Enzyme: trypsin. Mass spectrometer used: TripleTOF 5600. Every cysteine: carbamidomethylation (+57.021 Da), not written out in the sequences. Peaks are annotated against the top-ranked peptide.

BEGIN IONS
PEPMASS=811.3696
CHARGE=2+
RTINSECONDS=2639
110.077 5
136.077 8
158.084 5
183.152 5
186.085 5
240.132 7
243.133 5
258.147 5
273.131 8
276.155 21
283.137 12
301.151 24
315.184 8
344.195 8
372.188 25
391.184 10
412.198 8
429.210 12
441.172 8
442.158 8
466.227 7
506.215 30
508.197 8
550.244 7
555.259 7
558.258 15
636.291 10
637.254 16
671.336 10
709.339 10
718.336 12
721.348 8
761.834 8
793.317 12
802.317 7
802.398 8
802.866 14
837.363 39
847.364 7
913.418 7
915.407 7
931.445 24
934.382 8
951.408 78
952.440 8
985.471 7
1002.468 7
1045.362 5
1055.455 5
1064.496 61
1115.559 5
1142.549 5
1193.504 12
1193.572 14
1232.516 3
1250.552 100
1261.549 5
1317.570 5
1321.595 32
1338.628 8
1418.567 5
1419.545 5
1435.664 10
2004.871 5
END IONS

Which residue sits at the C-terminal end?
Lysine, symbol K.

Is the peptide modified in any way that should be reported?
No modification to report.

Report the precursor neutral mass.
1620.725 Da [(m/z − 1.00728) × 2].

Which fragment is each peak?
276.155 y2
391.184 y3
506.215 y4
637.254 y5
837.363 y7
951.408 y8
1064.496 y9
1250.552 y11
1321.595 y12
1435.664 y13
718.336 y13^2
761.834 y14^2
301.151 b3
372.188 b4
429.210 b5
558.258 b6
671.336 b7
258.147 y2-18
934.382 y8-17
283.137 b3-18
344.195 a4
802.866 precursor-17^2
243.133 internal-EL

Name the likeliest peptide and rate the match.
VSNAGELNSLMDDEK
Confidence in the match: 99%

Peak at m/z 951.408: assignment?
m/z 951.408 = y8; the last 8 residues (NSLMDDEK), charge 1+.

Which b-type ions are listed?
b3, b4, b5, b6 and b7.

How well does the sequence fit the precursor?
Calculation gives m/z 811.3723, hence an error of -3.4 ppm.